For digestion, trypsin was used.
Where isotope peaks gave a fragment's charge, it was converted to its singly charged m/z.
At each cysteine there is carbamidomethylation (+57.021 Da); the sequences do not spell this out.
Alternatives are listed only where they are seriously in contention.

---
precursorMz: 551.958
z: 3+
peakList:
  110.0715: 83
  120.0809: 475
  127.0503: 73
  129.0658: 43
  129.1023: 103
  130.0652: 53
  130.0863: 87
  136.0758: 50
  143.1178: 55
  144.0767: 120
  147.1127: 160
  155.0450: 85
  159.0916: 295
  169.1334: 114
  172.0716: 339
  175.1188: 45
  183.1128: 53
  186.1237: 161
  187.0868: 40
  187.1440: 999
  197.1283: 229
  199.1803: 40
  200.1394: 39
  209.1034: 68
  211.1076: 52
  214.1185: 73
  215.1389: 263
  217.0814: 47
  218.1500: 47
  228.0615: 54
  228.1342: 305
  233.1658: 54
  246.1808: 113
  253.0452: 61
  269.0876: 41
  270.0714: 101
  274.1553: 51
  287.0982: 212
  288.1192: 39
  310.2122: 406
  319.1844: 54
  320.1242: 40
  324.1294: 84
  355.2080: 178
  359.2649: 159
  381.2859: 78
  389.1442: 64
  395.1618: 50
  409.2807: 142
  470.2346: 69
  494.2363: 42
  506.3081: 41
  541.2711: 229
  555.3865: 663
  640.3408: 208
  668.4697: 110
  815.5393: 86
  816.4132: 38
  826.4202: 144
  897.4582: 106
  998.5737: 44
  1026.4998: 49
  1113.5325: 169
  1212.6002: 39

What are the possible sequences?
- TLLNVSEAWVADHAK 99%

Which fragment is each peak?
147.1127 is y1 | 218.1500 is y2 | 355.2080 is y3 | 470.2346 is y4 | 541.2711 is y5 | 640.3408 is y6 | 826.4202 is y7 | 897.4582 is y8 | 1026.4998 is y9 | 1113.5325 is y10 | 1212.6002 is y11 | 215.1389 is b2 | 129.1023 is y1-18 | 130.0863 is y1-17 | 200.1394 is y2-18 | 197.1283 is b2-18 | 310.2122 is b3-18 | 187.1440 is a2 | 186.1237 is internal NV-28 | 209.1034 is internal HA | 214.1185 is internal NV | 217.0814 is internal SE | 228.1342 is internal LN | 288.1192 is internal SEA | 324.1294 is internal ADH | 110.0715 is imm(H) | 159.0916 is imm(W)

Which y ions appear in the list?
y1, y2, y3, y4, y5, y6, y7, y8, y9, y10 and y11.

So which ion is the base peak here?
The peak at m/z 187.1440 is assigned to a2, which represents the first 2 residues (TL), charge 1+, minus CO.

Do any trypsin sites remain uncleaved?
None.

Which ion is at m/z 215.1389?
mz=215.1389; ion=b2; description=the first 2 residues (TL), charge 1+